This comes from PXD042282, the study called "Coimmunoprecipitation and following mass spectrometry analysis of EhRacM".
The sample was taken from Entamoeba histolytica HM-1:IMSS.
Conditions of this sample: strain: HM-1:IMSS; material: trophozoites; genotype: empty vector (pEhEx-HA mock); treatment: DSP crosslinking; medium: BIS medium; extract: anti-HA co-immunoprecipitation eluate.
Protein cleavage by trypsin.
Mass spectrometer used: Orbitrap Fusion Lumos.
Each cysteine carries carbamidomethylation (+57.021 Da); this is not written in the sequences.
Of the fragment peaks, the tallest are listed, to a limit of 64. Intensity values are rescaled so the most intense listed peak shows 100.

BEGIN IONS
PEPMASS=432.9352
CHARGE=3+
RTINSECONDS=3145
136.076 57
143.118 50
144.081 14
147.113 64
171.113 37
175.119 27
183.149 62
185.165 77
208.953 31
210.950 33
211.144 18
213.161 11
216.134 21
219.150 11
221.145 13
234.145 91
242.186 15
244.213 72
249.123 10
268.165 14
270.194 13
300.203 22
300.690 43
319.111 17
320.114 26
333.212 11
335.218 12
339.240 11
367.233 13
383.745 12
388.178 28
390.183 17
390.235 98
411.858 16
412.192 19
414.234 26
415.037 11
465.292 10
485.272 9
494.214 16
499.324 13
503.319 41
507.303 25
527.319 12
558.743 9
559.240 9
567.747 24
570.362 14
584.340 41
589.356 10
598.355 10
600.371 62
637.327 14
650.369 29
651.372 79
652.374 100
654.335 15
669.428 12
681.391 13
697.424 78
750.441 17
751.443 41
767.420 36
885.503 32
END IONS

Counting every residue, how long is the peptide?
Residue count: 13.

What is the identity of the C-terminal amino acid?
Lysine, symbol K.

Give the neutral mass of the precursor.
1295.784 Da, calculated as (m/z − 1.00728) × 3.

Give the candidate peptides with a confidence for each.
VALKGDLPIGVSK
P(correct): 0.99
Next best: none

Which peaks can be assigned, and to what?
143.118: a2
147.113: y1
171.113: b2
216.134: y2-H2O
234.145: y2
268.165: internal PIG
300.690: y6²⁺
333.212: y3
367.233: internal PIGV
390.235: y4
414.234: internal LKGD
503.319: y5
507.303: y10²⁺
584.340: b6
600.371: y6
669.428: a7
697.424: b7
885.503: y9

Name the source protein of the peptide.
4-alpha-glucanotransferase (EHI_148560, C4LT26), residues 452 to 464 (other genes whose proteins hold it: 1).

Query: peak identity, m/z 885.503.
m/z 885.503 = y9; the last 9 residues (GDLPIGVSK), charge 1+.

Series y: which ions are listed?
y1, y2, y3, y4, y5, y6, y9 and y10.